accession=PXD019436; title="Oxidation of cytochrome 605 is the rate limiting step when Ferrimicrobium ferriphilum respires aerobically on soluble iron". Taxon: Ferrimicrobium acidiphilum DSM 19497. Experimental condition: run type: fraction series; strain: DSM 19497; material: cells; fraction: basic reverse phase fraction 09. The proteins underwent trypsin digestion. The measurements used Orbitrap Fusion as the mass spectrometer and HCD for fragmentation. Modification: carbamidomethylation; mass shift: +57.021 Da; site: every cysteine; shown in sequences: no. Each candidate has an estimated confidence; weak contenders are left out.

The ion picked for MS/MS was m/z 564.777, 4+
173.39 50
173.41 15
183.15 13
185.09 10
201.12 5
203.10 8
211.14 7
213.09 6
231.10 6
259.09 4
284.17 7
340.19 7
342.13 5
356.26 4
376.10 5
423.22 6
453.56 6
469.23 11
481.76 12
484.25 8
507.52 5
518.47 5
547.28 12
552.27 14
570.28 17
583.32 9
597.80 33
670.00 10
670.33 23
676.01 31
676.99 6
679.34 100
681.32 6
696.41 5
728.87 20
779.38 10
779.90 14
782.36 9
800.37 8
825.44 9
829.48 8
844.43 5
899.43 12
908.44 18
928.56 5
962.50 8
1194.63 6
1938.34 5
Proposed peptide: ETPIEETVYTMHELVAEHK
Match confidence: 99%
Lower-ranked matches: n/a
PTMs: none
Elemental formula: C99H154N24O34S
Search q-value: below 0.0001
Ion assignments: y_2 (284.17), y_4 (484.25), y_5 (583.32), y_6 (696.41), y_7 (825.44), y_8 (962.50), y_8²⁺ (481.76), y_9²⁺ (547.28), y_10²⁺ (597.80), y_11²⁺ (679.34), y_12²⁺ (728.87), y_15²⁺ (908.44), y_17³⁺ (676.01), b_2 (231.10), b_5 (570.28), b_7 (800.37), b_8 (899.43), y_11-H2O²⁺ (670.33), b_2-H2O (213.09), b_4-H2O (423.22), b_5-H2O (552.27), b_6-H2O (681.32), b_7-H2O (782.36), a_2 (203.10), internal-PI-CO (183.15), internal-TV (201.12), internal-PI (211.14), internal-EE (259.09), internal-PIE (340.19), internal-PIEE (469.23)